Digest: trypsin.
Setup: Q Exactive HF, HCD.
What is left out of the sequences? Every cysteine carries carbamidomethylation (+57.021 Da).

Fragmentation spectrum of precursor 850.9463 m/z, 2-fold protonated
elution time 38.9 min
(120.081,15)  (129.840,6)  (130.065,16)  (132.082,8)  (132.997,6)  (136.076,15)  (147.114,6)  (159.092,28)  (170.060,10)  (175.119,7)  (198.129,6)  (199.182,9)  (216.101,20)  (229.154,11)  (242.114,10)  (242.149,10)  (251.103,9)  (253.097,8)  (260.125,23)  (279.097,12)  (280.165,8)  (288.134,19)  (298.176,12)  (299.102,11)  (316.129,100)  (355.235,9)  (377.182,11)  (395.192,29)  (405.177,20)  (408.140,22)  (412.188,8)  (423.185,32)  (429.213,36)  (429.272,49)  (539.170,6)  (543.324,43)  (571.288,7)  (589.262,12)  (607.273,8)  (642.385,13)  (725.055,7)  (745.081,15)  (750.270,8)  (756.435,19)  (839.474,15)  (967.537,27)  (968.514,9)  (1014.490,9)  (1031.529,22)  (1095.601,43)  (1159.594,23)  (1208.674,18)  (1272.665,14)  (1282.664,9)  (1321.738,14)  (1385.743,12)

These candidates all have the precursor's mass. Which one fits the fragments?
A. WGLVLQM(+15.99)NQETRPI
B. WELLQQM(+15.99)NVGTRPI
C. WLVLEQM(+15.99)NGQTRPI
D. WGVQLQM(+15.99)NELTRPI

Option B, WELLQQM(+15.99)NVGTRPI.

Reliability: 0.99
What each peak is:
imm(W)	159.092
y2	229.154
a2	288.134
b2	316.129
internal LLQ	355.235
b3	429.213
y5	543.324
y10-H2O^2	571.288
y7	756.435
y8-CH4SO	839.474
y9-CH4SO	967.537
y9	1031.529
y10	1159.594
y11-CH4SO	1208.674
y11	1272.665
y12	1385.743